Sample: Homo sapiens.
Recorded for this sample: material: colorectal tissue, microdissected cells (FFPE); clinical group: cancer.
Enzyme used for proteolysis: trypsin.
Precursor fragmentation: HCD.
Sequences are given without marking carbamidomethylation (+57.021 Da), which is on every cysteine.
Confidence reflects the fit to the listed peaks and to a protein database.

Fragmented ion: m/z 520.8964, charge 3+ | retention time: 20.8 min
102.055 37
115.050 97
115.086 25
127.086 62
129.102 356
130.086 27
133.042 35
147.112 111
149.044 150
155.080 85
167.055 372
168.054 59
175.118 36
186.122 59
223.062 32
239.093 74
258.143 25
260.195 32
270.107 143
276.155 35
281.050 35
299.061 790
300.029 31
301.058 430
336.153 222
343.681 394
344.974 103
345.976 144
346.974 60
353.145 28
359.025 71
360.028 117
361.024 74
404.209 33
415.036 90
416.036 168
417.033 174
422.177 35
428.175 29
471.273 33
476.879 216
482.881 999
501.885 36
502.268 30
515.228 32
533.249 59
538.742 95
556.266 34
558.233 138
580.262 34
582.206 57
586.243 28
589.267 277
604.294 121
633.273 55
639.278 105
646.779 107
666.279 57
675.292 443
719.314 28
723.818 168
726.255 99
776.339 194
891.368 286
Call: GGPGDTGKDGDAEQEK [high, 99%]
Modifications: none
Formula: C61H97N19O29
Theoretical neutral mass: 1559.6700 Da
Error: -1.7 ppm
Share of listed intensity explained: 45%
Protein: Starch-binding domain-containing protein 1 (STBD1, O95210)
Position in protein: 25-40
Species: Homo sapiens
Measured neutral mass: 1559.667 Da
Peak labels: 102.055 [immonium E]; 115.050 [b2+]; 129.102 [y1-H2O+]; 130.086 [y1-NH3+]; 147.112 [y1+]; 258.143 [y2-H2O+]; 270.107 [PGD internal]; 276.155 [y2+]; 404.209 [y3+]; 428.175 [PGDTG internal]; 482.881 [y14+++]; 501.885 [y15+++]; 515.228 [precursor-NH3+++]; 533.249 [y4+]; 538.742 [y10++]; 556.266 [PGDTGK internal]; 580.262 [y11-H2O++]; 589.267 [y11++]; 604.294 [y5+]; 646.779 [y12++]; 666.279 [y13-H2O++]; 675.292 [y13++]; 719.314 [y6+]; 723.818 [y14++]; 776.339 [y7+]; 891.368 [y8+]